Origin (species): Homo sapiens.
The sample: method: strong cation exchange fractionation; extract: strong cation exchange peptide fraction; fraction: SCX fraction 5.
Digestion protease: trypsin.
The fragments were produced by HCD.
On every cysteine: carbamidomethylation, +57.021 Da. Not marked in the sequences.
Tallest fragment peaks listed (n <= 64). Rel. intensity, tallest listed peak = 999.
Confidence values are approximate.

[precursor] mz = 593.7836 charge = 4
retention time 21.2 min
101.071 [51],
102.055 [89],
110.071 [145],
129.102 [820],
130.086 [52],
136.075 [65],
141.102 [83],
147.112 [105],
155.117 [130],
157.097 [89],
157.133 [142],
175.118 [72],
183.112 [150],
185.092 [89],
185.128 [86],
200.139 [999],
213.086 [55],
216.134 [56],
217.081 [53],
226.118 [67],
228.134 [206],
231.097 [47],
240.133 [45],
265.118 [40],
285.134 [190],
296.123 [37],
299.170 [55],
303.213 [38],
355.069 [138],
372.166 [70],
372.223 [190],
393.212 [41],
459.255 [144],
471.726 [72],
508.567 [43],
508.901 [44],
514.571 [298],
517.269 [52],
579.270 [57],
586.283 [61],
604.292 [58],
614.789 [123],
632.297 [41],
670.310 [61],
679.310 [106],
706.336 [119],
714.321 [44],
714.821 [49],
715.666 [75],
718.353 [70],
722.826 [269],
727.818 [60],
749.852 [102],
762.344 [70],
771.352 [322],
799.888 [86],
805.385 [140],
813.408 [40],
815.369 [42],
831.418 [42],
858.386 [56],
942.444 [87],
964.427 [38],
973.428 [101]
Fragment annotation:
y1 +K	147.112
y3 +PQ	372.223
y4 +S	459.255
y6 +MQ	718.353
y7 +S	805.385
y8 +H	942.444
y8++	471.726
y10++ +SQ	579.270
y11++ +A	614.789
y12++ +E	679.310
y13++ +S	722.826
y14++ +P	771.352
y14+++	514.571
y16++ +SS	858.386
y18++ +TE	973.428
y20+++ +AK	715.666
b2 +NI	228.134
b3 +A	299.170
b8	831.418
y1-H2O	129.102
y1-NH3	130.086
y12-H2O++	670.310
y14-H2O++	762.344
y18-H2O++	964.427
b8-H2O	813.408
a2	200.139
internal SP-CO	157.097
internal IA-CO	157.133
internal SP	185.092
internal IA	185.128
internal TE-H2O	213.086
internal ES	217.081
internal PQ	226.118
internal TE	231.097
immonium Q	101.071
immonium E	102.055
immonium H	110.071
Assignment: NIAKTESSPSEASQHSMQSPQK
Confidence: 99%
Alternatives: none found
Elemental formula: C96H158N30O38S | Error: -0.9 ppm | Protein's organism: Homo sapiens | Observed mass: 2371.105 Da